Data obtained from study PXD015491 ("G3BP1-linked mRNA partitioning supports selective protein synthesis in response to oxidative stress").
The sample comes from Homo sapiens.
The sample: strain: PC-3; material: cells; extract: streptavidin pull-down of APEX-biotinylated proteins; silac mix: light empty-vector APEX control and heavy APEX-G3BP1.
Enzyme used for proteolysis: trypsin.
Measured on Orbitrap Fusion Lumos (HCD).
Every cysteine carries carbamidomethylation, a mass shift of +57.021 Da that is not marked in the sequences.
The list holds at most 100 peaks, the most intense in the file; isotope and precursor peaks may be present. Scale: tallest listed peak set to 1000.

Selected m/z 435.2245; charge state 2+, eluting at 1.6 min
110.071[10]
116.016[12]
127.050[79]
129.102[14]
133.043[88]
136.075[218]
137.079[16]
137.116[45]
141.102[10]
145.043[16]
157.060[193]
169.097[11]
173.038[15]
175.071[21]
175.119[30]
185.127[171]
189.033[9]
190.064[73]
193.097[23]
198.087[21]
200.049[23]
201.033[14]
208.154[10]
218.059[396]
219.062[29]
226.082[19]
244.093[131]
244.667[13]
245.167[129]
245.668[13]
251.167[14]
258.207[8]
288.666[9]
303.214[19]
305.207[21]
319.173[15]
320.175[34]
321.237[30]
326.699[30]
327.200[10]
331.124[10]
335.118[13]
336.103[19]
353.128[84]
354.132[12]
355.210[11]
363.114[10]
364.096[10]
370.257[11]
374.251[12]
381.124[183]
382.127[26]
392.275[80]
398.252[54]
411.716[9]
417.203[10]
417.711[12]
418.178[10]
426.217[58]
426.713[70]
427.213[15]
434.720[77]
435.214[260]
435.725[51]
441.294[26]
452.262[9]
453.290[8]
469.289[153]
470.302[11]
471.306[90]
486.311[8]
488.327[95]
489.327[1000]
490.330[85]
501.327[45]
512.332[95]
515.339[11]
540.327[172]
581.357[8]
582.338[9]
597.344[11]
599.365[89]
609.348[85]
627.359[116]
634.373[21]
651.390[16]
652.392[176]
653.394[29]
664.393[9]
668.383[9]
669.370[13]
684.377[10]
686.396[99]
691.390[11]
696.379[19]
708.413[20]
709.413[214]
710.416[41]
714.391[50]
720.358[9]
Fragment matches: y1+ +R[+10.0083] 185.127; y2+ +K[+8.0142] 321.237; y3+ +A 392.275; y4+ +P 489.327; y4++ 245.167; y5+ +Y 652.392; y5++ 326.699; y6+ +G 709.413; y6++ 355.210; b2+ +CG 218.059; b3+ +Y 381.124; b2-H2O+ 200.049; b3-H2O+ 363.114; a1+ 133.043; a2+ 190.064; a3+ 353.128; precursor-H2O++ 426.217; precursor-NH3++ 426.713; internal PA-CO 141.102; internal PA 169.097; internal AK[+8.0142] 208.154; internal PAK[+8.0142] 305.207; Y immonium 136.075; Y immonium 13C 137.079; b2+ 13C 219.062; y4++ 13C 245.668; y5++ 13C 327.200; a3+ 13C 354.132; b3+ 13C 382.127; precursor-NH3++ 13C 427.213; y4+ 13C 490.330; y5+ 13C 653.394; y6+ 13C 710.416
Call: CGYPAK[+8.0142]R[+10.0083]
Conf.: almost certain
Intensity explained: 56%; Cleavages seen: 6 of 6